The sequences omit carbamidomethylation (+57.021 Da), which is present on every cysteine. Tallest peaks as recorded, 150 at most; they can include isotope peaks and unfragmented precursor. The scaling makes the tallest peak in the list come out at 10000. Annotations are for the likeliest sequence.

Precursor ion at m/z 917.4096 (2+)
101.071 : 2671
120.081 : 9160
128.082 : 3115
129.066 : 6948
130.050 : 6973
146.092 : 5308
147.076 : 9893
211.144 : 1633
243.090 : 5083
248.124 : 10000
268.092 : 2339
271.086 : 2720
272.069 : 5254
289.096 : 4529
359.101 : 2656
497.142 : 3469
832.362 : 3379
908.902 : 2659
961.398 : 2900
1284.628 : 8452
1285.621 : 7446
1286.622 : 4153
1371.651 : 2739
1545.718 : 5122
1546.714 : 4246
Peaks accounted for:
mz,ion
147.076,y1 +Q
248.124,y2 +T
961.398,y8
1284.628,y11 +PLL
1371.651,y12 +S
1545.718,y14 +SS
289.096,b2 +QC
129.066,y1-H2O
130.050,y1-NH3
271.086,b2-H2O
272.069,b2-NH3
359.101,b3-NH3
101.071,a1
908.902,prec-NH3++
211.144,internal-PL
120.081,Imm-F
1285.621,y11 isotope
1286.622,y11 2nd isotope
1546.714,y14 isotope
Proposed sequence: QCSSSPLLEACAFLTQ + a sodium ion in place of a proton (+21.982 Da) (site open)
Match probability: 0.40

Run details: Organism(s): Mus musculus. Experimental condition: strain: CD1; material: plasma; extract: heparin-bound fraction; health: normal pancreas. The proteins had been digested by trypsin. Source instrument: Q Exactive.